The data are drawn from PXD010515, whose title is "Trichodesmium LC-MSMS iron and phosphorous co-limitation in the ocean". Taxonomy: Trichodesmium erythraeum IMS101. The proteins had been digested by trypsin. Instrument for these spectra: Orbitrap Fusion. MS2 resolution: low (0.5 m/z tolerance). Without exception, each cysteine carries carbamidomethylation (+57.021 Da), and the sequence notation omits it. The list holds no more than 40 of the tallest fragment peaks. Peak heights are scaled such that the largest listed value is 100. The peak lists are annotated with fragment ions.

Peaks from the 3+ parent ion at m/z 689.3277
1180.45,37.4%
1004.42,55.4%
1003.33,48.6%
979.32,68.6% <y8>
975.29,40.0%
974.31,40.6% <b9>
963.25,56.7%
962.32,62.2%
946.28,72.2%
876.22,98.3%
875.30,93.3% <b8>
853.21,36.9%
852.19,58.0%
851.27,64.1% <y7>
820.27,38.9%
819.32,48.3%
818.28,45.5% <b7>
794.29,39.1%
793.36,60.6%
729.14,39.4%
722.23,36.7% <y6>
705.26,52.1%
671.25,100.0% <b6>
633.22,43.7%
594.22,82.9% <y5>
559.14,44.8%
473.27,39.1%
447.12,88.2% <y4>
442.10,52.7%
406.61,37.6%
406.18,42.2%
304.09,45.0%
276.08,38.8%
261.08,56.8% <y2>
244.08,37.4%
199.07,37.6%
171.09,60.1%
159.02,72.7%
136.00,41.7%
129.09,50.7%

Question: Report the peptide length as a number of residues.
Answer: Length: 18 residues.

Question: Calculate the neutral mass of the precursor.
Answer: The neutral mass is 2064.961 Da, from (m/z − 1.00728) × 3.

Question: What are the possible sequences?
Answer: FSHEGLM(+15.99)GVLQEQFGENK
Probability: 99%